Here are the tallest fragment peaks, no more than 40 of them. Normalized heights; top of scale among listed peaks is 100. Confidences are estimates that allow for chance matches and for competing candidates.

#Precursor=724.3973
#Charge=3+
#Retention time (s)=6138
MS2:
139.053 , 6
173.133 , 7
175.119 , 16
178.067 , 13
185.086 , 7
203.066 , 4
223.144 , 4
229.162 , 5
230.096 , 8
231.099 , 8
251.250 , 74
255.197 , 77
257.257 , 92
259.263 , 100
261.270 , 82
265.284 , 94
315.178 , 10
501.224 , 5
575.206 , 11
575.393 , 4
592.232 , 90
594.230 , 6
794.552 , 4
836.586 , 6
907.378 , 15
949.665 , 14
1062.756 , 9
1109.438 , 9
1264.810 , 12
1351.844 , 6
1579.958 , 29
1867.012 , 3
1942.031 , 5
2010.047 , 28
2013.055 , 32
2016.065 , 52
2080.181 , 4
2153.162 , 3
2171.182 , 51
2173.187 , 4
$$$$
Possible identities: {"(tmtpro)-K(tmtpro)VLISDSLDPC(cam)C(cam)R": "high"}
PTMs: a TMTpro tag on the N-terminus, a TMTpro tag on K1, carbamidomethylation on C11 and carbamidomethylation on C12 | Monoisotopic mass: 2170.1735 Da | Bond coverage: 8 of 12 | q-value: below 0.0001 | Protein match: D-3-phosphoglycerate dehydrogenase (Phgdh, G3HP75) | Protein positions: 8-20 | Taxon: Cricetulus griseus | Observed mass: 2170.170 Da
Fragment annotation: 175.119 y1 | 575.206 y4-17 | 575.393 b5(2+) | 592.232 y4 | 836.586 b2 | 907.378 y7 | 949.665 b3 | 1062.756 b4 | 1109.438 y9 | 1264.810 b6 | 1351.844 b7 | 1579.958 b9 | 2171.182 prec

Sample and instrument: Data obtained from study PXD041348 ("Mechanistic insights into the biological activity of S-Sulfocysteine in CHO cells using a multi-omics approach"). Material from Cricetulus griseus was analysed. Conditions of this sample: run type: fraction series; strain: CHO-K1 GS; material: cells; extract: tryptic peptides, high pH reversed-phase fraction; fraction: fraction 3. Enzyme used for proteolysis: trypsin. MS instrument: timsTOF Pro.